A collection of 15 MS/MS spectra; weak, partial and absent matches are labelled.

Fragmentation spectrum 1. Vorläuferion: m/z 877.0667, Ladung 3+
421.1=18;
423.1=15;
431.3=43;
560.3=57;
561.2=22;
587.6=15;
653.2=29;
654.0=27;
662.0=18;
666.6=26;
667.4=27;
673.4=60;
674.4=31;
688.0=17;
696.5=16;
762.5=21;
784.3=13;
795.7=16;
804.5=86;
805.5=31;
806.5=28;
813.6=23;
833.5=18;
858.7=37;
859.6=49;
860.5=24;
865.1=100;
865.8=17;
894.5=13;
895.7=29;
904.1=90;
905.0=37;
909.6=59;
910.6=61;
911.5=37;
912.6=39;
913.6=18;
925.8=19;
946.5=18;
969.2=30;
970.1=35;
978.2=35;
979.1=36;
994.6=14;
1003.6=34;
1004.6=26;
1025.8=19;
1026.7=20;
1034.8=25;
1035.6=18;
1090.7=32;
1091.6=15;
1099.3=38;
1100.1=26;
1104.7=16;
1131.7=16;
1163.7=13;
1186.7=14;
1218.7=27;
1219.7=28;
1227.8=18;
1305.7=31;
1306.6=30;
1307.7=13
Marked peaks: 431.3 y3 +QQR; 560.3 y4 +E; 673.4 y5 +L; 804.5 y6 +M; 1003.6 y8 +QA; 1131.7 y9 +Q; 1218.7 y10 +S; 1305.7 y11 +S; 925.8 y18²⁺; 662.0 b13²⁺; 912.6 b18²⁺; 978.2 b19²⁺ +M; 1034.8 b20²⁺ +L; 1099.3 b21²⁺ +E; 946.5 b9-NH3; 696.5 b14-H2O²⁺; 969.2 b19-H2O²⁺; 561.2 y4 isotope; 674.4 y5 isotope; 805.5 y6 isotope; 1004.6 y8 isotope; 1306.6 y11 isotope
Proposed peptides:
- QQQQQHGGAGGNMSSQQAMLEQQR via the M+2 peak - 0.45
- QQQQQHGGAGGN(+0.98)MSSQQAMLEQQR via the M+1 peak - 0.30
- QQQQQHGGAGGNMSSQ(+0.98)QAMLEQQR via the M+1 peak - 0.05
Deamidation and a 13C precursor both add about 1 Da.

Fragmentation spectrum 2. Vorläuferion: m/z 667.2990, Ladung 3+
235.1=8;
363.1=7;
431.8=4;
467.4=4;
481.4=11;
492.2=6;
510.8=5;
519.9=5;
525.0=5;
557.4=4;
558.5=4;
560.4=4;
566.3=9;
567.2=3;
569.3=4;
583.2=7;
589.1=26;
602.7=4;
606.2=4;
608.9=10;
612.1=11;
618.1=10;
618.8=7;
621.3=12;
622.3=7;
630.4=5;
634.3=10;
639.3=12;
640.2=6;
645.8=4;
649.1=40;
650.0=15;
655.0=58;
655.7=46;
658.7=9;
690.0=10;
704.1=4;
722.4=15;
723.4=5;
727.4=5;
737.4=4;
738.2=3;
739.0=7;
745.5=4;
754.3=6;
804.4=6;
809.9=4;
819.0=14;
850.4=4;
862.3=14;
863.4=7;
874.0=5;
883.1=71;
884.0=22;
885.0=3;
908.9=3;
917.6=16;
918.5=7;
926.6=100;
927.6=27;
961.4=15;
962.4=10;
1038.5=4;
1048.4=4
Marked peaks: 235.1 y2 +SE; 363.1 y3 +K; 492.2 y4 +E; 621.3 y5 +E; 722.4 y6 +T; 850.4 y7 +Q; 1038.5 y9 +ST; 519.9 y9²⁺; 569.3 y10²⁺ +V; 862.3 b8; 961.4 b9 +V; 481.4 b9²⁺; 1048.4 b10 +S; 639.3 b12²⁺ +TQ; 690.0 b13²⁺ +T; 754.3 b14²⁺ +E; 819.0 b15²⁺ +E; 883.1 b16²⁺ +K; 589.1 b16³⁺; 926.6 b17²⁺ +S; 618.1 b17³⁺; 566.3 b11-H2O²⁺; 917.6 b17-H2O²⁺; 723.4 y6 isotope; 962.4 b9 isotope
Proposed peptides:
- DSADKDMVVSTQTEEKSE via the M+1 peak - 0.99
Species: Chlamydomonas reinhardtii

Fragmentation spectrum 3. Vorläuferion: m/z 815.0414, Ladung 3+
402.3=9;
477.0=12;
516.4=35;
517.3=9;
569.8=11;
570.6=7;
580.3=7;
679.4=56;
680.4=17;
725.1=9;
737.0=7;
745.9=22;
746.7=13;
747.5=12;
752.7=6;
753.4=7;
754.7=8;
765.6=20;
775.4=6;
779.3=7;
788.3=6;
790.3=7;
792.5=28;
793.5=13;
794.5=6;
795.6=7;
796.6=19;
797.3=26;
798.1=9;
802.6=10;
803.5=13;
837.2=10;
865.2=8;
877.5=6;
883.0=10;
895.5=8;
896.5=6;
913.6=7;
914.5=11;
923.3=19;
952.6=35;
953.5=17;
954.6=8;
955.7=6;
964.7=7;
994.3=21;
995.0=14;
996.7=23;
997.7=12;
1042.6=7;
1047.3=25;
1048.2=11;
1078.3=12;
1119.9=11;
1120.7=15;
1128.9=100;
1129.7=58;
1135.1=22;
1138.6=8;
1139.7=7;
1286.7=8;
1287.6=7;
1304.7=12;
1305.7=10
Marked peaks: 402.3 y3 +NIR; 516.4 y4 +N; 679.4 y5 +Y; 792.5 y6 +L; 952.6 y7 +C(+57.02); 477.0 y7²⁺; 1138.6 y8 +W; 569.8 y8²⁺; 765.6 y11²⁺ +EDF; 923.3 y14²⁺ +DTV; 996.7 y15²⁺ +F; 1047.3 y16²⁺ +T; 1128.9 y17²⁺ +Y; 913.6 b8; 1042.6 b9 +E; 1304.7 b11 +DF; 745.9 b12²⁺ +W; 1078.3 b17²⁺; 775.4 y6-NH3; 580.3 b5-H2O; 895.5 b8-H2O; 1286.7 b11-H2O; 737.0 b12-H2O²⁺; 517.3 y4 isotope; 680.4 y5 isotope; 793.5 y6 isotope; 953.5 y7 isotope; 1139.7 y8 isotope; 1287.6 b11-H2O isotope; 1305.7 b11 isotope
Proposed peptides:
- SVYTFDTVEDFWC(+57.02)LYNNIR via the M+1 peak - 0.99
Species: Chlamydomonas reinhardtii

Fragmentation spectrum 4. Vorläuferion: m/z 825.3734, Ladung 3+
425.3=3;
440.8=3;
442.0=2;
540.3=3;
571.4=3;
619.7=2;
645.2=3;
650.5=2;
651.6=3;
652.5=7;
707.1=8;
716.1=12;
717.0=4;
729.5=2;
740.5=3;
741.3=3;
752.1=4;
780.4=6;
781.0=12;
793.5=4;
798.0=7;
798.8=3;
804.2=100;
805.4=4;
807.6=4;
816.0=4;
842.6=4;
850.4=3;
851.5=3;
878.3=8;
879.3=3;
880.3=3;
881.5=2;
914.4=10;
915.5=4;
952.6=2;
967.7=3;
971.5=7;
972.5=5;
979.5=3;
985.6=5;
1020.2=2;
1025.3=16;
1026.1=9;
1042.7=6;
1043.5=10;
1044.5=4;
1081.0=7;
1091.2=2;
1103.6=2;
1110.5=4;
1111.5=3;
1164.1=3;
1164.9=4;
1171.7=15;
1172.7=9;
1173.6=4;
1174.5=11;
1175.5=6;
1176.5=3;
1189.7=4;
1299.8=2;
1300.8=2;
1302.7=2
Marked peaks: 425.3 y3 +MM(+15.99)K; 540.3 y4 +D; 914.4 y8; 1043.5 y9 +E; 1174.5 y10 +M; 1302.7 y11 +K; 752.1 y13²⁺ +AE; 571.4 b5; 729.5 b7 +TG; 842.6 b8 +L; 971.5 b9 +E; 1042.7 b10 +A; 1171.7 b11 +E; 1299.8 b12 +K; 650.5 b12²⁺; 716.1 b13²⁺ +M; 967.7 b18²⁺; 1025.3 b19²⁺ +D; 1164.1 b21²⁺ +MM(+15.99); 915.5 y8 isotope; 972.5 b9 isotope; 1044.5 y9 isotope; 1172.7 b11 isotope; 1175.5 y10 isotope; 1300.8 b12 isotope
Proposed peptides:
- IRTAETGLEAEKMEGGMEDMM(+15.99)K via the M+1 peak - 0.55
- IRTAETGLEAEKMEGGMEDM(+15.99)MK via the M+1 peak - 0.45
The fragments leave the site open.

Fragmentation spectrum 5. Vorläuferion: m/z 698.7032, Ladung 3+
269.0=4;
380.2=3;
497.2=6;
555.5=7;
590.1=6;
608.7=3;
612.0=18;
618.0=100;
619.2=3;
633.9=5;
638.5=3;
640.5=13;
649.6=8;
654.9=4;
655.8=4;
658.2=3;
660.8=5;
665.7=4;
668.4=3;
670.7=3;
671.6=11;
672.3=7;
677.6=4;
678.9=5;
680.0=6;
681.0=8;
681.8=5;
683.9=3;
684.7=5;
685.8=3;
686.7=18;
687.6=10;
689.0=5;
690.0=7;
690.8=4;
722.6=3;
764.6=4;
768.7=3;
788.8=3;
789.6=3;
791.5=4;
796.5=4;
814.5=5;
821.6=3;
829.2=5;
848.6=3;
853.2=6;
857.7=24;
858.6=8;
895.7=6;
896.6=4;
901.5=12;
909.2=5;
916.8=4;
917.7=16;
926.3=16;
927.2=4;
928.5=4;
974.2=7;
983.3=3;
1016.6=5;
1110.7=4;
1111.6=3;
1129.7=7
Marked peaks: 814.5 y7; 764.6 y13²⁺; 857.7 y15²⁺ +GE; 926.3 y16²⁺ +H; 618.0 y16³⁺; 380.2 b3 +LEH; 640.5 b11²⁺; 689.0 b12²⁺ +P; 788.8 b14²⁺ +AE; 796.5 y7-H2O; 612.0 b16³⁺ or y16-H2O³⁺
Proposed peptides:
- LEHGEVIRDETPAEKELK via the M+1 peak - 0.99
Species: Chlamydomonas reinhardtii

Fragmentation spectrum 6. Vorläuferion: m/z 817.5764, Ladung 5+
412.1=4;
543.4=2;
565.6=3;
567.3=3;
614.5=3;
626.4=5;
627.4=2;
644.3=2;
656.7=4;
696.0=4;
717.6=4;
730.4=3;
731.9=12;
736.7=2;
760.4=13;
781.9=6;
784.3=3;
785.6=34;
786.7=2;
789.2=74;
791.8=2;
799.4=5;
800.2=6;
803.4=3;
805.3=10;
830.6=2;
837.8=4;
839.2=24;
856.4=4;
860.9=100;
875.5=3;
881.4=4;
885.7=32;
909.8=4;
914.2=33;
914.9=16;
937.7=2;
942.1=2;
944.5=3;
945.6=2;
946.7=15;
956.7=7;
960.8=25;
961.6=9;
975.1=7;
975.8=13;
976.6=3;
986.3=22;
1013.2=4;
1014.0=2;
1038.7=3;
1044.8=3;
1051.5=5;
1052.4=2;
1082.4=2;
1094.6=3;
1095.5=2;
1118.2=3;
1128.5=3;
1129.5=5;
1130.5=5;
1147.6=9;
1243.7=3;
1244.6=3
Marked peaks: 543.4 y5; 614.5 y6 +A; 644.3 b7; 885.7 b27³⁺
Proposed peptides:
- AATGEDVSAEDLGGADLHC(+57.02)STSGVTDHYAQDEAHALAIAR via the M+2 peak - 0.90
Species: Chlamydomonas reinhardtii

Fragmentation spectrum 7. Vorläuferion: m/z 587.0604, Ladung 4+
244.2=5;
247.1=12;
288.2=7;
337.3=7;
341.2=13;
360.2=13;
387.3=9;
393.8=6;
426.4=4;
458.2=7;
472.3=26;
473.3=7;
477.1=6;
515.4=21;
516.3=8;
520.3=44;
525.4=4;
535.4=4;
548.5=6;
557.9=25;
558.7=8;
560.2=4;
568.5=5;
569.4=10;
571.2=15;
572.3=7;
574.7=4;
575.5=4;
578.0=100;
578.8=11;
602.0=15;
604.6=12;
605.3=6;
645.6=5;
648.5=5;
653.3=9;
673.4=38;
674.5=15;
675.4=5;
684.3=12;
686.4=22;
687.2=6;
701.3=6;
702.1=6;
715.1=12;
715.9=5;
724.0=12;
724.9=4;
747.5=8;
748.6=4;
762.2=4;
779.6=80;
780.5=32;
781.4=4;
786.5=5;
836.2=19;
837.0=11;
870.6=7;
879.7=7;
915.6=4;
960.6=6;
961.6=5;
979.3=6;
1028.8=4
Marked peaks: 288.2 y2 +LR; 387.3 y3 +V; 515.4 y4 +Q; 673.4 y6 +SA; 786.5 y7 +I; 915.6 y8 +E; 571.2 y10²⁺ +PE; 578.0 y16³⁺; 684.3 b6; 602.0 b11²⁺; 715.1 b13²⁺ +PE; 779.6 b14²⁺ +E; 520.3 b14³⁺; 836.2 b15²⁺ +I; 879.7 b16²⁺ +S; 653.3 b18³⁺ +AQ; 1028.8 b19²⁺ +V; 686.4 b19³⁺; 724.0 b20³⁺ +L; 568.5 y5-H2O; 569.4 y5-NH3; 516.3 y4 isotope; 674.5 y6 isotope
Proposed peptides:
- IKC(+57.02)PNAGKDFAPEEISAQVLR via the M+2 peak - 0.99

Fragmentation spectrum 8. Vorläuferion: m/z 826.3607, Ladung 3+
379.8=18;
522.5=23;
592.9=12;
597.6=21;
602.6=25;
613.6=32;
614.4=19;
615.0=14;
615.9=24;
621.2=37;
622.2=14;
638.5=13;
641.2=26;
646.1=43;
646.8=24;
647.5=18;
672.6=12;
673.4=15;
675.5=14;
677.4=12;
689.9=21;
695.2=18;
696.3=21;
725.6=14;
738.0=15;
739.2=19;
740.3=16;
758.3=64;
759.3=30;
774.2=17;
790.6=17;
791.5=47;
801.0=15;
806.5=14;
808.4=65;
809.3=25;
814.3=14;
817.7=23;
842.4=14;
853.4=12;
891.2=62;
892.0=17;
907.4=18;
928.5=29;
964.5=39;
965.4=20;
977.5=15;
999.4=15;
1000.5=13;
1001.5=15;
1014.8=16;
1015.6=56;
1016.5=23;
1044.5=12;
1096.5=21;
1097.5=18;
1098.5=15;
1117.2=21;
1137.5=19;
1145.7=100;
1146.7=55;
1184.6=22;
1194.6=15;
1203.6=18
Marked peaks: 621.2 y5; 758.3 y6 +H; 928.5 y8 +AV; 522.5 y9²⁺ +D; 817.7 y15²⁺; 891.2 y16²⁺ +F; 964.5 y17²⁺ +F; 1014.8 y18²⁺ +T; 1117.2 y20²⁺ +GF; 1145.7 y21²⁺ +G; 695.2 b7; 842.4 b8 +F; 672.6 b19³⁺ or y12²⁺; 774.2 b15²⁺ or y14²⁺; 622.2 y5 isotope; 759.3 y6 isotope
Proposed peptides:
- GKGGFTFFSSDDADDAVHC(+57.02)QGTR via the M+2 peak - 0.99
Species: Chlamydomonas reinhardtii

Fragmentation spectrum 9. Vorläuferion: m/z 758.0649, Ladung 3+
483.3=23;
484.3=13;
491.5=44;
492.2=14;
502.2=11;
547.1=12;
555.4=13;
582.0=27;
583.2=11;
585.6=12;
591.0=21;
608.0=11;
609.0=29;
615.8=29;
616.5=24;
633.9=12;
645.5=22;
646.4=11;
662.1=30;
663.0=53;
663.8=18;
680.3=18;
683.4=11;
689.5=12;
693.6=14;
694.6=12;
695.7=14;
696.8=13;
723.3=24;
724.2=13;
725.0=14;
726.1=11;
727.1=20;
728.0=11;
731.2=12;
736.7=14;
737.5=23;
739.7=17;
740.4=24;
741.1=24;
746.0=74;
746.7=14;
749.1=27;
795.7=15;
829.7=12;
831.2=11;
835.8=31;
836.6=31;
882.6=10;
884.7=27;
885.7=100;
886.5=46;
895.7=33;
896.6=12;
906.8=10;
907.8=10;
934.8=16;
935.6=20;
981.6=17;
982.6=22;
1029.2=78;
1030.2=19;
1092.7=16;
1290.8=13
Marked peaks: 981.6 y10; 491.5 y10²⁺; 633.9 y12²⁺ +RQ(+0.98); 662.1 y13²⁺ +G; 727.1 y14²⁺ +E; 835.8 y16²⁺ +FA; 885.7 y17²⁺ +V; 1029.2 y20²⁺ +STV; 502.2 b5; 1290.8 b12; 906.8 b18²⁺
Proposed peptides:
- LTSTVVFAEGRQ(+0.98)PPAQGAEPSK via the M+1 peak - 0.35

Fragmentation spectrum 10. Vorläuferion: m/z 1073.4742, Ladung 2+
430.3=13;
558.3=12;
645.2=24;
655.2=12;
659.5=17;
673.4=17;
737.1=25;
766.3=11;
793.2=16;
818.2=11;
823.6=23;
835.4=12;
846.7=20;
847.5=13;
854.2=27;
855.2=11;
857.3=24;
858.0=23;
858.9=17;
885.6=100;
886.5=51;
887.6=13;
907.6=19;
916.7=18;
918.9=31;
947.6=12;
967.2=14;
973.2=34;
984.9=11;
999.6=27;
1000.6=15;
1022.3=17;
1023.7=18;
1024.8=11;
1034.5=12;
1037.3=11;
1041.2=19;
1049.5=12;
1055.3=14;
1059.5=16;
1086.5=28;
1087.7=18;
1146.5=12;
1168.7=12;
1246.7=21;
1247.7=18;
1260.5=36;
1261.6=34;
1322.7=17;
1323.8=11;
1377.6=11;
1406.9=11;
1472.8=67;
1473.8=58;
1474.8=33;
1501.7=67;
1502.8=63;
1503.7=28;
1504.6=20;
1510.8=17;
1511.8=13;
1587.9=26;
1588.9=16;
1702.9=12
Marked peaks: 430.3 y4; 659.5 y6 +TQ; 885.6 y8 +PE; 999.6 y9 +N; 1086.5 y10 +S; 1246.7 y11 +C(+57.02); 1472.8 y13 +PE; 737.1 y13²⁺; 1587.9 y14 +D; 1702.9 y15 +D; 916.7 y16²⁺ +E; 973.2 y17²⁺ +L; 673.4 b6; 1059.5 b9 +PEC(+57.02); 1146.5 b10 +S; 1260.5 b11 +N; 558.3 b5 or y5; 886.5 y8 isotope; 1000.6 y9 isotope; 1087.7 y10 isotope; 1247.7 y11 isotope; 1261.6 b11 isotope; 1473.8 y13 isotope; 1588.9 y14 isotope
Proposed peptides:
- EALEDDPEC(+57.02)SNPETQALAR via the M+1 peak - 0.99
Species: Chlamydomonas reinhardtii

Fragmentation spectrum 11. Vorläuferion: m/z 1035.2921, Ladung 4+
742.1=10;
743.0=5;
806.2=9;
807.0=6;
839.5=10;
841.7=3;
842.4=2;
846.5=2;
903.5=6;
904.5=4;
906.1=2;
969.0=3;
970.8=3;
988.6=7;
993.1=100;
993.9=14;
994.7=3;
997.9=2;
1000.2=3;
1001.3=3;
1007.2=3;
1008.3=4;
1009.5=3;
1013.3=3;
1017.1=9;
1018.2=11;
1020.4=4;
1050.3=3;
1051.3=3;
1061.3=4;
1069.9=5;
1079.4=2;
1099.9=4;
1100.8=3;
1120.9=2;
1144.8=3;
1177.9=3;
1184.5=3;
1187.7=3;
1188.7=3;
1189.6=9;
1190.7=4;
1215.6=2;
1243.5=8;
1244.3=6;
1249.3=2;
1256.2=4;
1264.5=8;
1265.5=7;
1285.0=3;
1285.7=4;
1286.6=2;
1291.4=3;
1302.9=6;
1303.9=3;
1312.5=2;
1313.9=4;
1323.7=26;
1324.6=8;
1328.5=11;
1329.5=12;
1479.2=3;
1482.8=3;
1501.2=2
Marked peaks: 846.5 y8; 903.5 y9 +G; 1482.8 y14; 742.1 y14²⁺; 806.2 y15²⁺ +K; 988.6 b10; 1264.5 b24²⁺; 1328.5 b25²⁺ +K; 904.5 y9 isotope
Proposed peptides:
- AVPPPVAVKEEVVVVEEEVVVEEAKPTFSFGGFFSGFGK via the M+1 peak - 0.90
Species: Chlamydomonas reinhardtii

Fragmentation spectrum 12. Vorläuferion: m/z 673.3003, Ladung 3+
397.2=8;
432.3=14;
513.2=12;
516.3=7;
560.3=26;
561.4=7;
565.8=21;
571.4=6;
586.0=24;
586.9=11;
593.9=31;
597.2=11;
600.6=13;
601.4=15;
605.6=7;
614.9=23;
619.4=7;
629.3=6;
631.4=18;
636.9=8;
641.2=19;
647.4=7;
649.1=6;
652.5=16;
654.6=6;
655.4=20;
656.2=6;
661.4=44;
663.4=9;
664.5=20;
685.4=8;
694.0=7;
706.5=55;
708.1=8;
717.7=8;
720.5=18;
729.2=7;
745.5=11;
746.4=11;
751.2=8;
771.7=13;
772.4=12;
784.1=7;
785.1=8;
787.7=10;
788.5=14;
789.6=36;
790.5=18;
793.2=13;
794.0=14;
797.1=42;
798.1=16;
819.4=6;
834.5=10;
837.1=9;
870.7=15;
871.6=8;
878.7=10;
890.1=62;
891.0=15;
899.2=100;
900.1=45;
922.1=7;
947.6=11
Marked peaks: 432.3 y4; 560.3 y5 +Q; 631.4 y6 +A; 789.6 y8 +GT; 652.5 y12²⁺; 797.1 y14²⁺ +C(+57.02)E; 870.7 y15²⁺ +F; 899.2 y16²⁺ +G; 614.9 b10²⁺; 694.0 b12²⁺ +GT; 729.2 b13²⁺ +A; 793.2 b14²⁺ +Q; 837.1 b15²⁺ +S; 922.1 b17²⁺ +AV; 561.4 y5 isotope; 790.5 y8 isotope
Proposed peptides:
- GYGFC(+57.02)EYHDVGTAQSAVR via the M+1 peak - 0.99
Species: Chlamydomonas reinhardtii

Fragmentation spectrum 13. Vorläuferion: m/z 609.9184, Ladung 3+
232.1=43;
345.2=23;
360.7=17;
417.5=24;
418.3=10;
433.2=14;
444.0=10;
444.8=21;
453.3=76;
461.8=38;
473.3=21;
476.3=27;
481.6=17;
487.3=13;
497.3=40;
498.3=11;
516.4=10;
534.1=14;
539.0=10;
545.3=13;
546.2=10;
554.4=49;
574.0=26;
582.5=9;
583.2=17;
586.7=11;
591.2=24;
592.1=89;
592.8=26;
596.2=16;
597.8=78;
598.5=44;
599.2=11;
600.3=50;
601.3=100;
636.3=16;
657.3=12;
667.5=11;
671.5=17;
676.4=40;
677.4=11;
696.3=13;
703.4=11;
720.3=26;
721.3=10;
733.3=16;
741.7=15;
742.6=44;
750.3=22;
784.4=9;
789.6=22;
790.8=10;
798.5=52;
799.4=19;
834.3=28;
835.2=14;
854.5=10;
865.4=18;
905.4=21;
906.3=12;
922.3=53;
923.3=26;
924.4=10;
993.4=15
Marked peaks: 232.1 y2 +GR; 345.2 y3 +L; 476.3 y4 +M; 636.3 y5 +C(+57.02); 750.3 y6 +N; 865.4 y7 +D; 922.3 y8 +G; 461.8 y8²⁺; 993.4 y9 +A; 497.3 y9²⁺; 554.4 y10²⁺ +N; 534.1 b5; 720.3 b6 +W; 834.3 b7 +N; 905.4 b8 +A; 453.3 b8²⁺; 481.6 b9²⁺ +G; 596.2 b11²⁺ +DN; 676.4 b12²⁺ +C(+57.02); 798.5 b14²⁺ +ML; 433.2 b4 or y7²⁺; 741.7 b13²⁺ or y13²⁺; 721.3 b6 isotope; 835.2 b7 isotope; 906.3 b8 isotope; 923.3 y8 isotope
Proposed peptides:
- QC(+57.02)GSTWNAGDNC(+57.02)MLGR via the M+1 peak - 0.99
Species: Chlamydomonas reinhardtii

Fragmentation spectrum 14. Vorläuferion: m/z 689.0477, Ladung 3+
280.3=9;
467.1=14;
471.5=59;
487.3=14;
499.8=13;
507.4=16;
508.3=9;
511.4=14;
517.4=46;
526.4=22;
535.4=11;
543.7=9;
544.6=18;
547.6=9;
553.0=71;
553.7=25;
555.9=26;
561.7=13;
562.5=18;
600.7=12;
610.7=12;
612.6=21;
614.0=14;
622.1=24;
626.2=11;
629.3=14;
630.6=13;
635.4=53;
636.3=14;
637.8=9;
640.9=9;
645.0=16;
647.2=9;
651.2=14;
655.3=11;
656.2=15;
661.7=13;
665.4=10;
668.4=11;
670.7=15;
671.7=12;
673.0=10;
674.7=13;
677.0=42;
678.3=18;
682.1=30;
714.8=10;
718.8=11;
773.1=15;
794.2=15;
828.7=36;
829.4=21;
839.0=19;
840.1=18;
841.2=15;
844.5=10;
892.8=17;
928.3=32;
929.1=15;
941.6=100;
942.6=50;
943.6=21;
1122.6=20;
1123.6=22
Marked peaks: 487.3 y5; 844.5 y9; 941.6 y10 +P; 471.5 y10²⁺; 828.7 y18²⁺; 892.8 y19²⁺ +K; 928.3 y20²⁺ +A; 280.3 b3 +AHA; 1122.6 b12; 561.7 b12²⁺; 610.7 b13²⁺ +P; 668.4 y7-H2O; 517.4 b11-H2O²⁺; 526.4 b11²⁺ or b17³⁺; 553.0 y18³⁺ or b12-H2O²⁺; 942.6 y10 isotope
Proposed peptides:
- AHAKPTTTAATAPASAKPAATK via the M+2 peak - 0.90
Species: Chlamydomonas reinhardtii

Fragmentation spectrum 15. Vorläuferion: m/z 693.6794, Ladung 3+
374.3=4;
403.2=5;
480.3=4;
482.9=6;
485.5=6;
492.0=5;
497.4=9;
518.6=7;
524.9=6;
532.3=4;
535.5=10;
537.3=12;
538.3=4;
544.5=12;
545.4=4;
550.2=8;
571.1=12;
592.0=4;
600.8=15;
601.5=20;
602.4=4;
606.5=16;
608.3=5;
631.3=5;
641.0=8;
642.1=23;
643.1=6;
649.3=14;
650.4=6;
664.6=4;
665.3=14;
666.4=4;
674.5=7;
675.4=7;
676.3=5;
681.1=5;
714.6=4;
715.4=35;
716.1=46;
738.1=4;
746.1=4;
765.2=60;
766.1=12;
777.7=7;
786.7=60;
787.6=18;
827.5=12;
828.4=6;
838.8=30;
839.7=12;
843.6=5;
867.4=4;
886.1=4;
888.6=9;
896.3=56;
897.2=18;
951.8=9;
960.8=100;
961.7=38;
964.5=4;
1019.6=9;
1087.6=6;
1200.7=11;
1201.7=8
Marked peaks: 497.4 y4; 535.5 y9²⁺; 571.1 y10²⁺ +A; 642.1 y12²⁺ +AA; 715.4 y13²⁺ +F; 765.2 y14²⁺ +V; 838.8 y15²⁺ +F; 896.3 y16²⁺ +D; 960.8 y17²⁺ +E; 641.0 y17³⁺; 403.2 b4; 550.2 b5 +F; 649.3 b6 +V; 480.3 y4-NH3; 964.5 y8-H2O; 532.3 b5-H2O; 631.3 b6-H2O; 606.5 y11²⁺ or b12²⁺; 650.4 b6 isotope
Proposed peptides:
- SAEDFVFAAASDEKLPQPR via the M+1 peak - 0.99
Species: Chlamydomonas reinhardtii

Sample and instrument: Species sampled: Chlamydomonas reinhardtii. Peptides were generated by digestion with trypsin. Fragment tolerance: 0.5 m/z.